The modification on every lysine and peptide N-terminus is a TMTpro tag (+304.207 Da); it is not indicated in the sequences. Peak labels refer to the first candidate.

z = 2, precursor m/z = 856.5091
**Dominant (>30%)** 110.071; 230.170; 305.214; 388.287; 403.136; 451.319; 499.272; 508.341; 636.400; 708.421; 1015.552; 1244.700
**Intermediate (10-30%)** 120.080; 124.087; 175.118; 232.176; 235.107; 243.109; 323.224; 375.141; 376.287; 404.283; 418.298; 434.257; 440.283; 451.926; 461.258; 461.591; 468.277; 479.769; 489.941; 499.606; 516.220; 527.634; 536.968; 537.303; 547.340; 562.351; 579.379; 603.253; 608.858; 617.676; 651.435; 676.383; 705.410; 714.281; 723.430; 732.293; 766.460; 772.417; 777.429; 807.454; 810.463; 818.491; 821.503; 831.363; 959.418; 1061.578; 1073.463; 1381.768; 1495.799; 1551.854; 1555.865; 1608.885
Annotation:
mz,ion
305.214,cleaved tag
418.298,b1
451.319,y1
547.340,b2
651.435,y3
705.410,b4
766.460,y4
818.491,b5
1061.578,b7
Candidates, best first:
1. LESALQDTVK, 90%
Modified residues: only the fixed ones | Chemical formula: C63[13C]14H132N14[15N]4O24 | Calculated monoisotopic mass: 1711.0013 Da | Mass error: +1.4 ppm | Explained intensity: 18% | Backbone bonds with an ion: 7 of 9 | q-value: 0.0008 | Protein match: Inhibitor of nuclear factor kappa-B kinase subunit beta (Ikbkb, O88351) | Position in protein: 719-728 | Measured neutral mass: 1711.004 Da | Residues whose order the peaks leave open: S3-A4, T8-V9

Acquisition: Organism: Mus musculus. The sample: strain: C57BL/6J; genotype: wild type; mixed in run: ages 6, 15, 24 and 30 months. Digestion of the proteins employed trypsin. Instrument of acquisition: Orbitrap Fusion Lumos.